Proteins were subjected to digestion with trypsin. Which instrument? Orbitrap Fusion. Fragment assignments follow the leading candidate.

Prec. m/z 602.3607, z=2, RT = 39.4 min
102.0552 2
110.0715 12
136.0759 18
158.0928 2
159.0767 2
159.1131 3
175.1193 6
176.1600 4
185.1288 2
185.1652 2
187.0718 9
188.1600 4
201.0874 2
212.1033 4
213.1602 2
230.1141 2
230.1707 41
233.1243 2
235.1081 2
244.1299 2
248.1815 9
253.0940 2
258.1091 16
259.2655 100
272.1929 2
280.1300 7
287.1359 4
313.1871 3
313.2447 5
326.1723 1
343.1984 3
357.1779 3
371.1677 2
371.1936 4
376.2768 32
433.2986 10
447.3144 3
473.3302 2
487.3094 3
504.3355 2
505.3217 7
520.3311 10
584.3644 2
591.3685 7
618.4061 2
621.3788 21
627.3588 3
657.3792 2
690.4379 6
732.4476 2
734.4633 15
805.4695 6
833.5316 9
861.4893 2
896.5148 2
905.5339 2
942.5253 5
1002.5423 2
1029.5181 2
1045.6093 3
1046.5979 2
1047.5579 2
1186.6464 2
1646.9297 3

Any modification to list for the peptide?
Yes, modified as follows: a TMT 6/10/11-plex tag on K10.

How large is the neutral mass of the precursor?
1202.707 Da; that is (m/z − 1.00728) times 2.

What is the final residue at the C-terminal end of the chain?
Lysine, symbol K.

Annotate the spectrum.
m/z 376.2768: y1
m/z 433.2986: y2
m/z 520.3311: y3
m/z 621.3788: y4
m/z 734.4633: y5
m/z 833.5316: y6
m/z 187.0718: b2
m/z 258.1091: b3
m/z 371.1936: b4
m/z 159.0767: a2
m/z 230.1141: a3
m/z 343.1984: a4
m/z 102.0552: immonium E
m/z 230.1707: cleaved tag

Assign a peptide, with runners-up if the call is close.
GEAIVITSGK[TMT6plex] (confident)

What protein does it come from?
Septum site-determining protein MinD (minD, Q01464), residues 2 to 11.

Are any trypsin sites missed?
There are none.

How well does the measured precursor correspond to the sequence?
The calculated m/z comes out at 602.3609, for an error of -0.4 ppm.